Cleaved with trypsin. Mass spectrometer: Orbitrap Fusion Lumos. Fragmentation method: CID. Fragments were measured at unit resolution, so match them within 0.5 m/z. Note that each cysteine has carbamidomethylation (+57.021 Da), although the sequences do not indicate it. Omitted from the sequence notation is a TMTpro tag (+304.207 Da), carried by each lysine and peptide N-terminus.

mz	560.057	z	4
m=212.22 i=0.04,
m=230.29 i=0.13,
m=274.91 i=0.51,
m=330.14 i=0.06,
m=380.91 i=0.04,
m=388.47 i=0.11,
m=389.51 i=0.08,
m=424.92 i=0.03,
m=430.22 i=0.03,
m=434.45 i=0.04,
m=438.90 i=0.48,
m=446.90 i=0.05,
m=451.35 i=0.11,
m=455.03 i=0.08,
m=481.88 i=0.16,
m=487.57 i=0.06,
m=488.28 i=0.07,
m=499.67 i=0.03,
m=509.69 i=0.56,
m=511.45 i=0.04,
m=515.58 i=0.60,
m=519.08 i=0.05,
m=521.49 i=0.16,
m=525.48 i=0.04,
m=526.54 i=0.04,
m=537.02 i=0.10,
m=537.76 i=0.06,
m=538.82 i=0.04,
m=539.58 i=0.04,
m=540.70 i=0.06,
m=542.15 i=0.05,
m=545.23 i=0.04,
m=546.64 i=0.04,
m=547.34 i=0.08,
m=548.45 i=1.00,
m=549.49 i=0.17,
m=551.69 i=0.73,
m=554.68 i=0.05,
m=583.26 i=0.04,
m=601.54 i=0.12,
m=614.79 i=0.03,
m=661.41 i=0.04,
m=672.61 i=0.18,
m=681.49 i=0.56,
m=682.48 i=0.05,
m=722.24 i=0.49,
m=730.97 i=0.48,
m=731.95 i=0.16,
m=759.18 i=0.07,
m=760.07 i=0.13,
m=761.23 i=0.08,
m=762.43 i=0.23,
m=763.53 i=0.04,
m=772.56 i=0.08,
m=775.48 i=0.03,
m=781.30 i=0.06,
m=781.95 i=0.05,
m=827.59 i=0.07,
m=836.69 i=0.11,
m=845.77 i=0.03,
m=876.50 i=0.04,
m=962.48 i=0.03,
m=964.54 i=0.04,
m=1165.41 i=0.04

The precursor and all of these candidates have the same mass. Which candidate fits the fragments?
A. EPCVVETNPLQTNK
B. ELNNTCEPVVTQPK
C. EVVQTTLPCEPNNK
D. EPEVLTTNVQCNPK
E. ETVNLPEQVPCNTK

B, ELNNTCEPVVTQPK.

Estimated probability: 99%
Fragment matches:
274.91 → y2++
388.47 → b4++
438.90 → y5++ or b5++
451.35 → y1
537.02 → y7++
547.34 → b2
548.45 → y2
549.49 → y2 isotope
583.26 → b7++
601.54 → y8++
661.41 → b3
672.61 → b9-H2O++ or y9-H2O++
681.49 → y9++ or b9++
722.24 → b10-H2O++
730.97 → b10++
775.48 → b4
836.69 → b12-H2O++